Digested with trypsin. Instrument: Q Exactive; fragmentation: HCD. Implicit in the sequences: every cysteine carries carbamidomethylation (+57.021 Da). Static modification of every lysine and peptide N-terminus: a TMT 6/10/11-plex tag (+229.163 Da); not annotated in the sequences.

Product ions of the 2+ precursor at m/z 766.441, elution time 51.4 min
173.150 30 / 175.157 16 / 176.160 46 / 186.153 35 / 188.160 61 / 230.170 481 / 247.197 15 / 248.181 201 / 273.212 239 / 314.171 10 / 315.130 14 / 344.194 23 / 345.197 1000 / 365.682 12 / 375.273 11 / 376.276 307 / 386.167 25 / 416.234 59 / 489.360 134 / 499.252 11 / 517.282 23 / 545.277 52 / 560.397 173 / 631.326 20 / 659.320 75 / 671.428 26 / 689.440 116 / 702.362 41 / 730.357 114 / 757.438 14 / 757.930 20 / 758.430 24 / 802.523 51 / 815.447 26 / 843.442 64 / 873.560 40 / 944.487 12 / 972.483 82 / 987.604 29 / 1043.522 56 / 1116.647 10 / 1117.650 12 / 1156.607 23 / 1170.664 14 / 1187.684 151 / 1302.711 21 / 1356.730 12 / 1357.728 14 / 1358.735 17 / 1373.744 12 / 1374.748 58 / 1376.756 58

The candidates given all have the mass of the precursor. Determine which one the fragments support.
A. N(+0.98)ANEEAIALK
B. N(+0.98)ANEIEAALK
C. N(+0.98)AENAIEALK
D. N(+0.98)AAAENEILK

C, i.e. N(+0.98)AENAIEALK. Per candidate, the matched b and y ions number 12 for A, 12 for B, 18 for C and 8 for D.

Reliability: 99%
Fragment assignments: 376.276 y1; 489.360 y2; 560.397 y3; 689.440 y4; 802.523 y5; 873.560 y6; 987.604 y7; 1116.647 y8; 1187.684 y9; 345.197 b1; 416.234 b2; 545.277 b3; 659.320 b4; 730.357 b5; 843.442 b6; 972.483 b7; 1043.522 b8; 1156.607 b9; 671.428 y4-H2O; 1170.664 y9-NH3; 517.282 a3; 631.326 a4; 702.362 a5; 815.447 a6; 944.487 a7; 757.438 precursor-H2O++; 757.930 precursor-NH3++; 314.171 int(AIE); 315.130 int(AEN); 386.167 int(AENA); 230.170 tag ion; 758.430 precursor-NH3++ iso1; 1117.650 y8 iso1